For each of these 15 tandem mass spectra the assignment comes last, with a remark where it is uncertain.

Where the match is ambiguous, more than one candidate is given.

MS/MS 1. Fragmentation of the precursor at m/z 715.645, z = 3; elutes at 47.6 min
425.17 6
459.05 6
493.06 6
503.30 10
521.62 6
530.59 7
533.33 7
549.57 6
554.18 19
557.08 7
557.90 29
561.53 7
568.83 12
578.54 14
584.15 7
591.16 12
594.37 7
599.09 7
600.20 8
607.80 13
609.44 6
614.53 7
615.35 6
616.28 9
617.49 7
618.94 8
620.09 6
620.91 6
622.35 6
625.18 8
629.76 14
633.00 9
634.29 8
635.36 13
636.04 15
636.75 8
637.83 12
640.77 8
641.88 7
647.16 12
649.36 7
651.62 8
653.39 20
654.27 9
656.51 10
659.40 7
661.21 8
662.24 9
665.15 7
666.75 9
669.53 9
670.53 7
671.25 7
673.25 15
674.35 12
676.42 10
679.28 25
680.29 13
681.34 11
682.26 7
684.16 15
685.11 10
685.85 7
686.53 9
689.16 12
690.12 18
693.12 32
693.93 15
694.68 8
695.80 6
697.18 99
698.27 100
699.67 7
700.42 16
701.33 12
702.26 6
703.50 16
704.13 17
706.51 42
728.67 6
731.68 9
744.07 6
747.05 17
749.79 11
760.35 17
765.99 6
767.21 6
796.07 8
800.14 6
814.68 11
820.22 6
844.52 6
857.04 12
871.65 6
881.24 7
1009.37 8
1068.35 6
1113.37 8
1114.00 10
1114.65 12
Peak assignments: y3 at 425.17 | y4 at 554.18 | y5 at 653.39 | y8 at 1009.37 | y11^2 at 693.12 | y12^2 at 749.79 | y13^2 at 814.68 | b6 at 647.16 | b7 at 760.35 | b10^2 at 568.83 | b11^2 at 633.00 | b13^2 at 747.05 | y5 13C at 654.27
Matches:
#1 TSQNSELNN[Deamidated]M[Oxidation]QDLVEDYK, uncertain
#2 TSQNSELN[Deamidated]NM[Oxidation]QDLVEDYK, uncertain

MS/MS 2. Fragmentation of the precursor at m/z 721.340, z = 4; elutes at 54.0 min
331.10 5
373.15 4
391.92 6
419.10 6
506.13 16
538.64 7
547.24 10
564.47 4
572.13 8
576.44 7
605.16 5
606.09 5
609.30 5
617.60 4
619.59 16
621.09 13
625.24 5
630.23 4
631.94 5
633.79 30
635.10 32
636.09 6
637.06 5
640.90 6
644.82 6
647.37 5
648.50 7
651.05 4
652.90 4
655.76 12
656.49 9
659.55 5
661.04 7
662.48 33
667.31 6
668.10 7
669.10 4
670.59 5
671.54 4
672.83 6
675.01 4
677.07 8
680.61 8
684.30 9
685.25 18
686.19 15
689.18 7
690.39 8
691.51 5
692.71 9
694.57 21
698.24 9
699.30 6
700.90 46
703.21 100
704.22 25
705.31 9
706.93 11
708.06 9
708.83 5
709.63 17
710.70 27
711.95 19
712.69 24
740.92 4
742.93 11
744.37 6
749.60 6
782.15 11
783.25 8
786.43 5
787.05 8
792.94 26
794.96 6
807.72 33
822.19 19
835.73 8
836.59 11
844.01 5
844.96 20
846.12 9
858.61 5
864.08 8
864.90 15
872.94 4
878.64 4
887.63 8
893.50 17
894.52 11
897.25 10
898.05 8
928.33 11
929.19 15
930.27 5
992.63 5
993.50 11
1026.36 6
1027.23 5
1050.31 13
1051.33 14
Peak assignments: y6 at 506.13 | y9 at 897.25 | y10 at 1026.36 | b12^2 at 742.93 | b13^2 at 807.72 | b15^2 at 864.90 | b16^2 at 928.33 | b17^3 at 662.48 | b18^3 at 700.90 | b20^3 at 792.94 | y13^2 or y7 at 635.10 | y10 13C at 1027.23
Matches:
#1 LEKEIETYHN[Deamidated]LLEGGQEDFESSGAGK as its M+1 isotope, probable
Chemical formula: C124H189N31O48
Residues whose order the peaks leave open: L1-L12, F19-E20, S21-K26

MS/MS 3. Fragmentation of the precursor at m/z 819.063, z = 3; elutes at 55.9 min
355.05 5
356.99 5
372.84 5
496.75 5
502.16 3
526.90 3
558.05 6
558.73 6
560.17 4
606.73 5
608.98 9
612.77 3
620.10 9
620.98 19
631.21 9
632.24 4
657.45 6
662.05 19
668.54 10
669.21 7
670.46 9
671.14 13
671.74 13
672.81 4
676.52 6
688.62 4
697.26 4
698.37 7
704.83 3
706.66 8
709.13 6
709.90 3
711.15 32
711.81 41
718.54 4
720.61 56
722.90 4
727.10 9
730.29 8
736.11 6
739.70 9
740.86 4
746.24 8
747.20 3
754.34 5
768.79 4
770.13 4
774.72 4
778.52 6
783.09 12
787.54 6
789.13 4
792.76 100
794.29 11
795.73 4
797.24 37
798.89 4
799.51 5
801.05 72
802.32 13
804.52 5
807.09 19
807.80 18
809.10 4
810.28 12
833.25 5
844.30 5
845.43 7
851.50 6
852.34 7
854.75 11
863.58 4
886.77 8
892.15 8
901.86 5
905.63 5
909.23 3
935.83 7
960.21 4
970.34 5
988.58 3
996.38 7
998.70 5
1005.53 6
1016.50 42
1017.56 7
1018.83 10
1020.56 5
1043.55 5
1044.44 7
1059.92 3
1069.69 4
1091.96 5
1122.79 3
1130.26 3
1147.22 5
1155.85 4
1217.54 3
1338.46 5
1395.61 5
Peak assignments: none made
Matches: not identified

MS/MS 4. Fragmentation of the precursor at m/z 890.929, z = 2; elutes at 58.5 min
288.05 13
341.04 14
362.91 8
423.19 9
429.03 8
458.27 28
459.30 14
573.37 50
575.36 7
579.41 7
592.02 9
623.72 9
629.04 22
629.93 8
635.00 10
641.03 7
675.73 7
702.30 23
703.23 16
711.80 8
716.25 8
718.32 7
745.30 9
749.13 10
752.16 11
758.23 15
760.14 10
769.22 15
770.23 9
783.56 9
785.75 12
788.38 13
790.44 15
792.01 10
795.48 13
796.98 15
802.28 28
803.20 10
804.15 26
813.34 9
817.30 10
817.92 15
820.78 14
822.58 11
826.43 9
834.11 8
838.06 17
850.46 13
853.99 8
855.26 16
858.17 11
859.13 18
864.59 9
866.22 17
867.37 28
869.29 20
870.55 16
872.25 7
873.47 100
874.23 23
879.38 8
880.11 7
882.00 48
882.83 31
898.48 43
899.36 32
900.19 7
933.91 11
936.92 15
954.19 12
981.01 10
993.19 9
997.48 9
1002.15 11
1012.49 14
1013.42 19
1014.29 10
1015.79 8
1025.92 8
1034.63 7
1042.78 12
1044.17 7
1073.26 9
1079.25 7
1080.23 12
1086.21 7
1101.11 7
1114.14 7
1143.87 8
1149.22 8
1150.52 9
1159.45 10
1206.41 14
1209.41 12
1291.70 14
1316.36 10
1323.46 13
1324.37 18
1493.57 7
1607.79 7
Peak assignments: y2 at 288.05 | y4 at 458.27 | y5 at 573.37 | y6 at 702.30 | y8 at 898.48 | y9 at 1012.49 | y11 at 1291.70 | b5 at 641.03 | b6 at 769.22 | b9 at 1079.25 | b11 at 1323.46 | b13 at 1493.57 | b6-NH3 at 752.16 | b7-NH3 at 866.22 | p-H2O^2 at 882.00 | b6 13C at 770.23 | y8 13C at 899.36
Matches:
#1 FNVEC[Trioxidation]KNPVEDGILR, probable
Chemical formula: C75H121N21O27S
Residues whose order the peaks leave open: F1-E4, P8-V9, G12-I13, L14-R15

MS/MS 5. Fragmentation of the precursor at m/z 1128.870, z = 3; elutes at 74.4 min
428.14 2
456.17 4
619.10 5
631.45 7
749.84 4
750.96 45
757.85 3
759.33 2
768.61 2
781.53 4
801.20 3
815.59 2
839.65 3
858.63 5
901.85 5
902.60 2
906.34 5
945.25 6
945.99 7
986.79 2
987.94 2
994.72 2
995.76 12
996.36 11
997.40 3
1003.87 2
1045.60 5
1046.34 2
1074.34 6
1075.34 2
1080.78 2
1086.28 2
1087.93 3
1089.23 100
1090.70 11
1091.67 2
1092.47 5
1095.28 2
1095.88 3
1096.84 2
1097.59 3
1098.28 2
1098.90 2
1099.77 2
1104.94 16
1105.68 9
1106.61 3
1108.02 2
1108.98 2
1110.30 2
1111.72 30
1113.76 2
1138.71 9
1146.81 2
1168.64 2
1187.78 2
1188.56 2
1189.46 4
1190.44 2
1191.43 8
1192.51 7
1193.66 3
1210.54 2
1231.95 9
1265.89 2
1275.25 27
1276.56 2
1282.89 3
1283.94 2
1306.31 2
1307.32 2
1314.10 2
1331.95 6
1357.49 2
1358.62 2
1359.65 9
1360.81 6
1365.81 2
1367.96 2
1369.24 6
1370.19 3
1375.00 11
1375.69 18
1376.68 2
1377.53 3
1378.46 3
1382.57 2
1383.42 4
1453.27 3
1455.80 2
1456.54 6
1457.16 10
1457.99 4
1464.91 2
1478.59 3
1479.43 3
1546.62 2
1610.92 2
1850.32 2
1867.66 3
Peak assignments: y6 at 631.45 | y16^2 at 858.63 | y17^2 at 901.85 | y19^2 at 995.76 | y20^2 at 1045.60 | y21^2 at 1089.23 | y22^2 at 1138.71 | y24^2 at 1231.95 | y25^2 at 1275.25 | y27^2 at 1375.00 | y28^2 at 1457.16 | b5-NH3 at 456.17
Matches:
#1 QSSGLYSLSSVVSVTSSSQ[Deamidated]PVTC[Methylthio]N[Deamidated]VAHPATNTK, outside chance
#2 QSSGLYSLSSVVSVTSSSQPVTC[Methylthio]N[Deamidated]VAHPATN[Deamidated]TK, outside chance

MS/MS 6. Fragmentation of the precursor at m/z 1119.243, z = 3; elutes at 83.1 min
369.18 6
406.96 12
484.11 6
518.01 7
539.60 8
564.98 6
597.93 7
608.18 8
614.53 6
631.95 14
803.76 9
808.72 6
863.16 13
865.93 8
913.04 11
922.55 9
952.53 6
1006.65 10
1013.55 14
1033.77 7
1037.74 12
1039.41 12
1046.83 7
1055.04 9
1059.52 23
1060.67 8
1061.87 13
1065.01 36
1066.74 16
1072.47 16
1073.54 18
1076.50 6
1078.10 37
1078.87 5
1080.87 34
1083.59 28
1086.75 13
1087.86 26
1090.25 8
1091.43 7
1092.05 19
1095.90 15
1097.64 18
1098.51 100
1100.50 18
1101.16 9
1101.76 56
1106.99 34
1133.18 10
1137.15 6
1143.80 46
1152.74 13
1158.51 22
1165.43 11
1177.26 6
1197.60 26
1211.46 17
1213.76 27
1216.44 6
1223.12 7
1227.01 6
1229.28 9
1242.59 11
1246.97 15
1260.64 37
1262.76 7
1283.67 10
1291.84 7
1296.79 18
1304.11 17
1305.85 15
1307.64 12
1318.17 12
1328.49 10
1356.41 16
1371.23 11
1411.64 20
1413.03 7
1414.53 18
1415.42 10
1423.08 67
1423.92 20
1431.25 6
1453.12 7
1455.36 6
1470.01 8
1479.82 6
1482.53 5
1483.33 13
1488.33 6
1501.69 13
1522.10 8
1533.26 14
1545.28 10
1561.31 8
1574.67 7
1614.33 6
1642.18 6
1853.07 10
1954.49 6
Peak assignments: y11 at 1158.51 | y18^2 at 952.53 | y21^2 at 1073.54 | y24^2 at 1246.97 | y28^2 at 1423.08 | b7 at 608.18 | b25^2 at 1213.76 | b31^2 at 1533.26 | y25^2 or a15 at 1296.79
Matches:
#1 GVPSAVPGVVFLSGGQSEEDATLN[Deamidated]LNAINQVSGK, uncertain
#2 GVPSAVPGVVFLSGGQSEEDATLNLN[Deamidated]AINQVSGK, outside chance

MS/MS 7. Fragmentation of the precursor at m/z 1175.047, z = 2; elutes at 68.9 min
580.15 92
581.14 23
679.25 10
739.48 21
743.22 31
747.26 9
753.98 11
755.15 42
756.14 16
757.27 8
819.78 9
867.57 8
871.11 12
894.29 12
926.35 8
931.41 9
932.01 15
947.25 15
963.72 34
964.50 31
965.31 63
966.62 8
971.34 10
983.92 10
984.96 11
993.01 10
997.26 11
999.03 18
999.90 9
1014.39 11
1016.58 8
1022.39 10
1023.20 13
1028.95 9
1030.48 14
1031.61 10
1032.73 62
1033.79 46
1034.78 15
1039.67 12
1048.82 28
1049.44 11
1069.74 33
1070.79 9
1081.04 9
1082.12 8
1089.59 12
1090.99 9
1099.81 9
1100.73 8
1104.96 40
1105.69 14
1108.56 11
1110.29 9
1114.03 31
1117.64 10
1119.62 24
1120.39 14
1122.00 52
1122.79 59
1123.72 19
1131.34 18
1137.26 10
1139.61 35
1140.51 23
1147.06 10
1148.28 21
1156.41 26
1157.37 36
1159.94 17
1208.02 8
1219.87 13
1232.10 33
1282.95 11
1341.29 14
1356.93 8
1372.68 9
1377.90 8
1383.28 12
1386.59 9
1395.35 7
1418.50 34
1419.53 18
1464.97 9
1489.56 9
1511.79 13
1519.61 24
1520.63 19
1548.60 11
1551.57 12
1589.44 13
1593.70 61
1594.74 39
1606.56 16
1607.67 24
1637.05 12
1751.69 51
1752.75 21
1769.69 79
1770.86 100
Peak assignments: y5 at 580.15 | y6 at 743.22 | y8 at 931.41 | y9 at 1030.48 | y14 at 1593.70 | y20^2 at 1139.61 | b9 at 966.62 | b13 at 1418.50 | b14 at 1519.61 | b15 at 1606.56 | b16 at 1769.69 | b16-H2O at 1751.69 | y5 13C at 581.14 | y9 13C at 1031.61 | b13 13C at 1419.53 | b14 13C at 1520.63 | y14 13C at 1594.74 | b16 13C at 1770.86
Matches:
#1 ADNLNDIPLSHEVTSYPTEFS, secure
Chemical formula: C103H153N25O38
Residues whose order the peaks leave open: D2-I7, P8-L9, S10-E12, P17-S21

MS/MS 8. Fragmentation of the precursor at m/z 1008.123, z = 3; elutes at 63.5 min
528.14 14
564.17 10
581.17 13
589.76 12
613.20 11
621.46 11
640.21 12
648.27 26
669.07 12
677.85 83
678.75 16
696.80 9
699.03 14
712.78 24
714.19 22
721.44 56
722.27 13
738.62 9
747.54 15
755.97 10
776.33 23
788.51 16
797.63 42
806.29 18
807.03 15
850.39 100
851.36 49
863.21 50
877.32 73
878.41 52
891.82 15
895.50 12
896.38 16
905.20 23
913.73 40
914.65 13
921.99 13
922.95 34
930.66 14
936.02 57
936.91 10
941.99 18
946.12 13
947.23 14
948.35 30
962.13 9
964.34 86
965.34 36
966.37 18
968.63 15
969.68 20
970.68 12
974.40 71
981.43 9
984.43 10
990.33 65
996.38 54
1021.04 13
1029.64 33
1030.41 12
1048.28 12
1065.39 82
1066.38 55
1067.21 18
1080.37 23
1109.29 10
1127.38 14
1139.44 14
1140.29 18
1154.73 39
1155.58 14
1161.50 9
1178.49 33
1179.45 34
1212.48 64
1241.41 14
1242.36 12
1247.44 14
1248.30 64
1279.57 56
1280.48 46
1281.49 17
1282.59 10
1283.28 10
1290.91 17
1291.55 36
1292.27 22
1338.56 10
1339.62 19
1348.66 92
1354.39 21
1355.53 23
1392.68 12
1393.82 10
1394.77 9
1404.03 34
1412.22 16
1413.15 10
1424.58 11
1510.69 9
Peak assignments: y5 at 648.27 | y6 at 776.33 | y7 at 877.32 | y8 at 964.34 | y9 at 1065.39 | y10 at 1178.49 | y11 at 1279.57 | y12 at 1392.68 | y12^2 at 696.80 | y13^2 at 747.54 | y17^2 at 948.35 | y20^2 at 1154.73 | y21^2 at 1212.48 | y22^2 at 1247.44 | y23^2 at 1291.55 | y25^2 at 1412.22 | y26^3 at 974.40 | b5 at 528.14 | b7 at 714.19 | b8 at 863.21 | b10 at 1127.38 | b11 at 1241.41 | b12 at 1354.39 | b13^2 at 721.44 | y10-NH3 at 1161.50 | b6-H2O at 581.17 | b9-NH3 at 947.23 | b10-H2O at 1109.29 | y18^2 or b19^2 at 1029.64 | y7 13C at 878.41 | y8 13C at 965.34 | y9 13C at 1066.38 | b11 13C at 1242.36 | y11 13C at 1280.48 | y12 13C at 1393.82
Matches:
#1 TPQNSADC[Methylthio]TYNLSSTLTLTSTQYNSHK as its M+1 isotope, uncertain
#2 TPQNSADC[Methylthio]TYN[Deamidated]LSSTLTLTSTQYNSHK, outside chance

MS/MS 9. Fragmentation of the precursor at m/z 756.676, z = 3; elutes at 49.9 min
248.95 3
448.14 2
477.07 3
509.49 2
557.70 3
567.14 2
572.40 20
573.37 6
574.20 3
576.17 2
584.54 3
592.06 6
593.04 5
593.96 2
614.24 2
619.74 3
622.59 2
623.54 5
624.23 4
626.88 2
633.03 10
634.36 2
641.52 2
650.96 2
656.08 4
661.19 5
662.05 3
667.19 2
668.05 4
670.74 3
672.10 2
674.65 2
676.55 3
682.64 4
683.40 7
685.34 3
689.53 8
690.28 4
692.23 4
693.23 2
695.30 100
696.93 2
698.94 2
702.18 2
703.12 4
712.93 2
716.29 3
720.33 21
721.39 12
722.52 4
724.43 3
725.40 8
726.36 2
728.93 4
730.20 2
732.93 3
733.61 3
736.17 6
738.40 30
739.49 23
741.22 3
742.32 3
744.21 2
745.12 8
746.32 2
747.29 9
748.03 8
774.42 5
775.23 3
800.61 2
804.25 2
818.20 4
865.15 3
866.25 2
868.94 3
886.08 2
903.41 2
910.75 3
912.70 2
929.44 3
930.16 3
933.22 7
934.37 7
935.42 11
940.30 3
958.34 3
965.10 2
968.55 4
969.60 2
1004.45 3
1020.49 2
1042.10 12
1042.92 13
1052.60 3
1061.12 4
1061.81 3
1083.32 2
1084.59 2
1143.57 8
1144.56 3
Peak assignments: y4 at 448.14 | y7 at 720.33 | y10 at 1083.32 | y14^2 at 738.40 | y20^2 at 1042.10 | y6 or y18-H2O^3 at 633.03 | y7 13C at 721.39
Matches:
#1 ALPASQSHSSFAC[Methylthio]DVSNADSVK as its M+1 isotope, secure
Chemical formula: C93H147N27O35S2
Residues whose order the peaks leave open: A1-L2, P3-H8, S9-A12, C13-V15, S16-A18, D19-K22

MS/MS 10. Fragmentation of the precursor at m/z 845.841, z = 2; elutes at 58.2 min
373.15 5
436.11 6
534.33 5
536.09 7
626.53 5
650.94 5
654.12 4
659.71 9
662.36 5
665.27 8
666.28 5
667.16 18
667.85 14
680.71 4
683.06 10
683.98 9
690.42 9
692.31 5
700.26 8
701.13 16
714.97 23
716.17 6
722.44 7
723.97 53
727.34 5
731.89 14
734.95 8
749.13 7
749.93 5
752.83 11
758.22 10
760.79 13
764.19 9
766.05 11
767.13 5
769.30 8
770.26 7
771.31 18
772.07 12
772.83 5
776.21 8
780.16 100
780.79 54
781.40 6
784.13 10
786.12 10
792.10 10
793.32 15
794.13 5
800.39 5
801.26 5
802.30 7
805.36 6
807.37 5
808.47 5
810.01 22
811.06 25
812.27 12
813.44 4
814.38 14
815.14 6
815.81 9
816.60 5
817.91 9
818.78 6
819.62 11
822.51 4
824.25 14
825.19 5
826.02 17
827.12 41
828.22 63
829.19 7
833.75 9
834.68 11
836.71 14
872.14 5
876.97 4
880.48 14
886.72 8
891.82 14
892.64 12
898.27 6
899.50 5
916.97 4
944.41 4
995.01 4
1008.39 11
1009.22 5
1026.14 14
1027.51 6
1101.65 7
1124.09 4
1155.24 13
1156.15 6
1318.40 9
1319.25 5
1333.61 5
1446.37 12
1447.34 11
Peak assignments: y3 at 373.15 | y4 at 536.09 | y5 at 665.27 | y6 at 793.32 | y7 at 880.48 | y8 at 1008.39 | b5 at 683.06 | b6 at 811.06 | b7 at 898.27 | b8 at 1026.14 | b9 at 1155.24 | b10 at 1318.40 | b11 at 1446.37 | y6-NH3 at 776.21 | p-H2O^2 at 836.71 | b9 13C at 1156.15 | b10 13C at 1319.25 | b11 13C at 1447.34
Matches:
#1 C[Methylthio]EM[Oxidation]EQQSQEYQIL, probable
Chemical formula: C68H107N17O27S3
Residues whose order the peaks leave open: C1-Q5

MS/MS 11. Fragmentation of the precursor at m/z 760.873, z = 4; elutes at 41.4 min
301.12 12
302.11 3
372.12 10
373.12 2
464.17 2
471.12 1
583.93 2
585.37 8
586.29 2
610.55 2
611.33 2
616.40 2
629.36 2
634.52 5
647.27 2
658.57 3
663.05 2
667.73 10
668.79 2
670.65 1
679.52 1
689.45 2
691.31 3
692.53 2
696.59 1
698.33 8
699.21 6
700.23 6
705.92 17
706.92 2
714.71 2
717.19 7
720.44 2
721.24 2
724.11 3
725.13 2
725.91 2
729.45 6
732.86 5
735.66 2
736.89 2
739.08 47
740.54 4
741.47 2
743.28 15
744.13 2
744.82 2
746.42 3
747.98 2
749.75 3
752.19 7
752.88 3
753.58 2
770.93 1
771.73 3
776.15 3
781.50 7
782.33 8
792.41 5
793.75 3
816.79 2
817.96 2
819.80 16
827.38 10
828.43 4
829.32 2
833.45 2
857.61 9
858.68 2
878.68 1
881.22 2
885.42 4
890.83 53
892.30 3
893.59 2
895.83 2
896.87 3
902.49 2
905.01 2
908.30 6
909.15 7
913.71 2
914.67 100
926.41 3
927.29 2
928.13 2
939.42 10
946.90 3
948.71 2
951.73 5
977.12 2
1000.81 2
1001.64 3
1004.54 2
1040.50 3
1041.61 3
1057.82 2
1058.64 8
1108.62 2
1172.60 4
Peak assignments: y3 at 301.12 | y4 at 372.12 | y6 at 585.37 | y7 at 698.33 | y8 at 827.38 | y9 at 926.41 | y10 at 1040.50 | b18^3 at 667.73 | b19^3 at 705.92 | b20^3 at 739.08 | b23^3 at 857.61 | y18-H2O^2 or b24^3 at 890.83 | y4 13C at 373.12 | y6 13C at 586.29 | y8 13C at 828.43 | y9 13C at 927.29
Matches:
#1 KN[Deamidated]HKEEM[Oxidation]SQLTGQNSGDVNVEINVAPGK, outside chance
#2 KNHKEEM[Oxidation]SQLTGQNSGDVN[Deamidated]VEINVAPGK, outside chance
#3 KNHKEEM[Oxidation]SQLTGQN[Deamidated]SGDVNVEINVAPGK, outside chance
#4 KNHKEEM[Oxidation]SQLTGQNSGDVNVEINVAPGK as its M+1 isotope, outside chance

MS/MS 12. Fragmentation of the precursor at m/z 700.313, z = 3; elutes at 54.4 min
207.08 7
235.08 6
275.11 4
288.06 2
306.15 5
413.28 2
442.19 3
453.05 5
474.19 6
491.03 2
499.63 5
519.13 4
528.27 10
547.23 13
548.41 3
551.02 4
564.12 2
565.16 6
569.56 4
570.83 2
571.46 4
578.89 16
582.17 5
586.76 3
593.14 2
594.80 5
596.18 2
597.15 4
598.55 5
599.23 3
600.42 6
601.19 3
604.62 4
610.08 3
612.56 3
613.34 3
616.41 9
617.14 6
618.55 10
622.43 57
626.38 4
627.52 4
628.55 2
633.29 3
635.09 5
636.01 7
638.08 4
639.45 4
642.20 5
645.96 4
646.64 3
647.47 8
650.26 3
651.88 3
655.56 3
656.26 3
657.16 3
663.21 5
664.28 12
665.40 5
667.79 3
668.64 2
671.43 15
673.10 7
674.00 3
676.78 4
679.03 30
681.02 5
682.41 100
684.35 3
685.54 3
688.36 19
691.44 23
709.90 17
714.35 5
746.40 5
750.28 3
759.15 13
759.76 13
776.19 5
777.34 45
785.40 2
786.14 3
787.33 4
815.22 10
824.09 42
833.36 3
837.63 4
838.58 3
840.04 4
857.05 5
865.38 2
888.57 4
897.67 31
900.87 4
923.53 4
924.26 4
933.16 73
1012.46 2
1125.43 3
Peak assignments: y6 at 647.47 | y7 at 746.40 | y11^2 at 578.89 | y13^2 at 709.90 | y14^2 at 759.76 | y15^2 at 824.09 | y16^2 at 897.67 | y17^2 at 933.16 | y17^3 at 622.43 | y18^3 at 671.43 | b2 at 235.08 | b3 at 306.15 | b5 at 582.17 | b14^2 at 777.34 | y17-H2O^3 at 616.41 | b6-NH3 at 664.28 | a2 at 207.08 | y10^2 or y5-H2O at 528.27 | y15-H2O^2 or y15-NH3^2 at 815.22 | b6-NH3 13C at 665.40
Matches:
#1 SFAM[Oxidation]EVC[Methylthio]LTGN[Deamidated]HVTAQEAK, probable
Chemical formula: C87H139N23O31S3
Residues whose order the peaks leave open: C7-L8, T9-H12, A15-K19

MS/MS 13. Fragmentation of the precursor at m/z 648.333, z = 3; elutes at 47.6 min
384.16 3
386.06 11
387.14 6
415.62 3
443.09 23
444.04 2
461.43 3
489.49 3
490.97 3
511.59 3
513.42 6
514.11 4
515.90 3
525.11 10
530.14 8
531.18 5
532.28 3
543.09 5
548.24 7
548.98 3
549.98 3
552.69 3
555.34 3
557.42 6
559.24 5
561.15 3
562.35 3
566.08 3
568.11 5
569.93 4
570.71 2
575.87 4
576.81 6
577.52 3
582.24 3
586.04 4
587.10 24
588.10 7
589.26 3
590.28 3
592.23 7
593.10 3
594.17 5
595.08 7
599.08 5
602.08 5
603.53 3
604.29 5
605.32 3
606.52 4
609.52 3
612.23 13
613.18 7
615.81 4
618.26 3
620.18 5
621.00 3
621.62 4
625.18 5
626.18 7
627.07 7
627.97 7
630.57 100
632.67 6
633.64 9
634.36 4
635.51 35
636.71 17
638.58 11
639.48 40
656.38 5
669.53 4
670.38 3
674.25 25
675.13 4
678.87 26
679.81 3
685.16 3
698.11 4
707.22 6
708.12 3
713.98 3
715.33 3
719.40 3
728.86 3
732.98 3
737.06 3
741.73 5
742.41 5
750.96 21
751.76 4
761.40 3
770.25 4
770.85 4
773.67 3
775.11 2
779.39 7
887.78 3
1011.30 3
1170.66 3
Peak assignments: y4 at 386.06 | y5 at 443.09 | y6 at 530.14 | y7 at 587.10 | y8 at 674.25 | b4 at 384.16 | b7 at 685.16 | b13^2 at 635.51 | b14^2 at 678.87 | b16^2 at 750.96 | y5 13C at 444.04 | y7 13C at 588.10 | y8 13C at 675.13
Matches:
#1 KLAAEN[Deamidated]GLDLSGVSGSGPGGR, probable
Chemical formula: C80H135N25O31
Residues whose order the peaks leave open: K1-A4, E5-G7, L8-V13, P18-R21

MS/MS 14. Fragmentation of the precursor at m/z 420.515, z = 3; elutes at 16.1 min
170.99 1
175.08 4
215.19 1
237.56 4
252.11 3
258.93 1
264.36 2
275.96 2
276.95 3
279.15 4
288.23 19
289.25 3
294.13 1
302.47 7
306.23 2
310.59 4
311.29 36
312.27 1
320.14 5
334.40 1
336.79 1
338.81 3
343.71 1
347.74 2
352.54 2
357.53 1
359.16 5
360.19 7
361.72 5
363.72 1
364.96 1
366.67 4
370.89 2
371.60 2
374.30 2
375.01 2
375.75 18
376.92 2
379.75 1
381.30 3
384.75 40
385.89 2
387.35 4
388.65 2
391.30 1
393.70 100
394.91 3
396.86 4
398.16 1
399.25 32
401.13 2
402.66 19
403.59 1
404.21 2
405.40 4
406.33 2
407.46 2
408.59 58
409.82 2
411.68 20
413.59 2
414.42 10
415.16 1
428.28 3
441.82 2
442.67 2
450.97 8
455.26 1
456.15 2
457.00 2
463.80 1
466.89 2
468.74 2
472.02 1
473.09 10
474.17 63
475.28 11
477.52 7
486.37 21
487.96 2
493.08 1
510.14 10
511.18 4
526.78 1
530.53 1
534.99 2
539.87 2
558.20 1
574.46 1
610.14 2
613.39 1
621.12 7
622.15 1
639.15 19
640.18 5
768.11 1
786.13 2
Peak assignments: y1 at 175.08 | y2 at 288.23 | y3 at 359.16 | y4 at 474.17 | y5^2 at 311.29 | y6^2 at 375.75 | b2 at 252.11 | b4 at 510.14 | b5 at 639.15 | b5^2 at 320.14 | b6^2 at 393.70 | b7^2 at 450.97 | b8^2 at 486.37 | y4-H2O at 456.15 | b6-H2O^2 at 384.75 | p-H2O^3 at 414.42 | y4 13C at 475.28 | b4 13C at 511.18 | b5 13C at 640.18
Matches:
#1 NHEEEM[Oxidation]N[Deamidated]ALR, probable
Chemical formula: C49H78N16O21S
Residues whose order the peaks leave open: N1-H2

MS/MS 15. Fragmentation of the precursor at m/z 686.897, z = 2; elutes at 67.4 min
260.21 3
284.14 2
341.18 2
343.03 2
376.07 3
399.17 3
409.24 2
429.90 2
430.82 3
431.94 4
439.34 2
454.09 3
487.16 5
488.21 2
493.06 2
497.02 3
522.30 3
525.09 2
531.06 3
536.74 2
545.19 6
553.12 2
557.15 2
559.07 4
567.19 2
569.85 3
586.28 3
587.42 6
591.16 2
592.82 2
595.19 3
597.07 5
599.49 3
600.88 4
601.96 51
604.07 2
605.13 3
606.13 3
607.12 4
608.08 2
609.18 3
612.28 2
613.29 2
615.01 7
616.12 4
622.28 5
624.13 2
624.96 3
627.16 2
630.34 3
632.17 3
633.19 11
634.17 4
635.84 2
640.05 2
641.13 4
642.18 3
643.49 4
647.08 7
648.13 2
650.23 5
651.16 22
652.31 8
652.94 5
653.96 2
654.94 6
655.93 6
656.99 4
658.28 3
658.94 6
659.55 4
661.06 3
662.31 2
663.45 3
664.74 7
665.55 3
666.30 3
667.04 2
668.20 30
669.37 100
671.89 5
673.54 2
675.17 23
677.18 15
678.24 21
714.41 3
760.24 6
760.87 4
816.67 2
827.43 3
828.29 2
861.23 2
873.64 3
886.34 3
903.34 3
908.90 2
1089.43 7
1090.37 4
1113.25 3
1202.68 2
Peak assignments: y2 at 260.21 | y4 at 487.16 | y5 at 586.28 | y6 at 714.41 | y7 at 827.43 | y9 at 1089.43 | y10^2 at 601.96 | y11^2 at 651.16 | b3 at 284.14 | b4 at 399.17 | b8 at 886.34 | y4 13C at 488.21 | y9 13C at 1090.37
Matches:
#1 AVIN[Deamidated]M[Oxidation]LQVNILK, probable
Chemical formula: C61H109N15O18S
Residues whose order the peaks leave open: N9-I10, L11-K12

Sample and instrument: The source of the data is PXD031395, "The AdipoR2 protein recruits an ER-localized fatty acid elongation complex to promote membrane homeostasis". Species listed for the study: Caenorhabditis elegans and Homo sapiens. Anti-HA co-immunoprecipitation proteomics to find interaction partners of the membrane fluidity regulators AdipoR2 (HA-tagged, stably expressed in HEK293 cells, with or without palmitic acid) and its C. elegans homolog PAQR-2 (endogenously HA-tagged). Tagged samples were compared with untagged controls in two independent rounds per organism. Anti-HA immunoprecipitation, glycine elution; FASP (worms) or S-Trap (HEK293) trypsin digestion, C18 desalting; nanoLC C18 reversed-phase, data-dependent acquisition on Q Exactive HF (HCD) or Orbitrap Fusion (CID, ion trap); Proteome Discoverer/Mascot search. The sample was digested using trypsin. Note that fragmentation was by CID. MS2 resolution: low (0.5 m/z tolerance).